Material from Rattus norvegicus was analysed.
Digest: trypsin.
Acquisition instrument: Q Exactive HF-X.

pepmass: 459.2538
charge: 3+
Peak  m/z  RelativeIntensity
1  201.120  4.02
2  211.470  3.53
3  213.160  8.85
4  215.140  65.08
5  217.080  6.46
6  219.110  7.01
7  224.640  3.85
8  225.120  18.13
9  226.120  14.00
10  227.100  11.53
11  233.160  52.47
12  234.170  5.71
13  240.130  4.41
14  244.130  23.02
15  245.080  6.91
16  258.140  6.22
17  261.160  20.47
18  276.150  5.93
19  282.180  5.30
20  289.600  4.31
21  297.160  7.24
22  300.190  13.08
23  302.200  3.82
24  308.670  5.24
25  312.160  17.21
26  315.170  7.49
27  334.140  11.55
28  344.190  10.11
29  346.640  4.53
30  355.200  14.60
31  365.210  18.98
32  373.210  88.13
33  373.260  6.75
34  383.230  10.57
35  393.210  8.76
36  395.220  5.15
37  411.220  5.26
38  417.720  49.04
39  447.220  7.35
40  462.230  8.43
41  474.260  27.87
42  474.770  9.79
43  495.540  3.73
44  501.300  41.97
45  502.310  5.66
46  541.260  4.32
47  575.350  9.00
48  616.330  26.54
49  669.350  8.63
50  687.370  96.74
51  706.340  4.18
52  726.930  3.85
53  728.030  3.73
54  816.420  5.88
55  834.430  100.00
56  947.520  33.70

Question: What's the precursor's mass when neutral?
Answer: The value is 1374.740 Da, the product of (m/z − 1.00728) and 3.

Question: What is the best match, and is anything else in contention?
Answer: ELSVIFADKPEK
Posterior probability: 99%

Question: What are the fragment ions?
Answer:
mz,ion
213.160,internal VI
215.140,a_2
225.120,b_2-H2O
244.130,internal DK
258.140,y_2-H2O
261.160,internal IF
276.150,y_2
282.180,internal LSV-H2O
300.190,internal LSV
308.670,y_5++
312.160,b_3-H2O
334.140,internal FAD
344.190,y_6++
355.200,y_3-H2O
373.210,y_3
411.220,b_4-H2O
417.720,y_7++
474.260,y_8++
501.300,y_4
616.330,y_5
669.350,y_6-H2O
687.370,y_6
816.420,y_7-H2O
834.430,y_7
947.520,y_8

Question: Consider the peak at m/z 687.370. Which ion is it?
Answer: The signal at m/z 687.370 corresponds to y_6, namely the last 6 residues (ADKPEK), charge 1+.

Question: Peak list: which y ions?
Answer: y2, y3, y4, y5, y6, y7 and y8.

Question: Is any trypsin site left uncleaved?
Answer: None present.